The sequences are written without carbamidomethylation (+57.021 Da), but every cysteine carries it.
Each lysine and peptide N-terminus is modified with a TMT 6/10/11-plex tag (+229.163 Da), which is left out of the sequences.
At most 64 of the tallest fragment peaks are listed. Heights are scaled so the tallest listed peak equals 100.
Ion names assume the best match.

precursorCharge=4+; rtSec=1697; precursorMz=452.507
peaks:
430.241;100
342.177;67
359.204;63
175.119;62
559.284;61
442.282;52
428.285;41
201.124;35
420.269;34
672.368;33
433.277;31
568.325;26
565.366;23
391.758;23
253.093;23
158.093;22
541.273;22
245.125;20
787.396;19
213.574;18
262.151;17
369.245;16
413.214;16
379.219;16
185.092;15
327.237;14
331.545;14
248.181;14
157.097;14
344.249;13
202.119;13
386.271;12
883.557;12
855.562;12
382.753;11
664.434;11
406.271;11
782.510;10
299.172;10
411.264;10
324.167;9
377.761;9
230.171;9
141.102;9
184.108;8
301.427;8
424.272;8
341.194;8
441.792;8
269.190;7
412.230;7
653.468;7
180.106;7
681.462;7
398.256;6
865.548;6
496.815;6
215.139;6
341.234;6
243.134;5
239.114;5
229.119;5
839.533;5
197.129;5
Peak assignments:
* 175.12 = y1
* 262.15 = y2
* 359.20 = y3
* 180.11 = y3++
* 430.24 = y4
* 559.28 = y5
* 672.37 = y6
* 787.40 = y7
* 386.27 = b1
* 681.46 = b4
* 341.23 = b4++
* 782.51 = b5
* 391.76 = b5++
* 883.56 = b6
* 442.28 = b6++
* 568.33 = b8++
* 379.22 = b8+++
* 158.09 = y1-NH3
* 245.13 = y2-NH3
* 341.19 = y3-H2O
* 342.18 = y3-NH3
* 412.23 = y4-H2O
* 413.21 = y4-NH3
* 541.27 = y5-H2O
* 565.37 = b3-NH3
* 664.43 = b4-NH3
* 382.75 = b5-H2O++
* 865.55 = b6-H2O
* 433.28 = b6-H2O++
* 653.47 = a4
* 855.56 = a6
* 157.10 = int(PS-CO)
* 185.09 = int(PS)
* 197.13 = int(PV)
* 201.12 = int(VT)
* 215.14 = int(LE-CO)
* 229.12 = int(DL)
* 239.11 = int(TH)
* 243.13 = int(LE)
* 253.09 = int(HD)
* 230.17 = cleaved tag
First choice: RPVVTTHDLEAPSR [99%]
Mods: only the fixed ones
Chemical formula: C75[13C]4H132N23[15N]O24
Theoretical neutral mass: 1805.9951 Da
Explained intensity: 76%
Backbone bonds with an ion: 11 of 13
Neutral mass: 1805.999 Da

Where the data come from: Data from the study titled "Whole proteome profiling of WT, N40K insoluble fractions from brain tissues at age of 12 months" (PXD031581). The biological material was derived from Mus musculus. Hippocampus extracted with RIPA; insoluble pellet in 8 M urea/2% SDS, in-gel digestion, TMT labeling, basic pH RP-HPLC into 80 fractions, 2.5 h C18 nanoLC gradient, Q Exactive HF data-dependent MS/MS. Recorded for this sample: run type: fraction series; material: hippocampus; time: 12 months of age; extract: RIPA-insoluble fraction (8 M urea, 2% SDS); tmt mix: wild type and N40K transgenic; fraction: 36. Digested with trypsin. Measured on Q Exactive HF (HCD).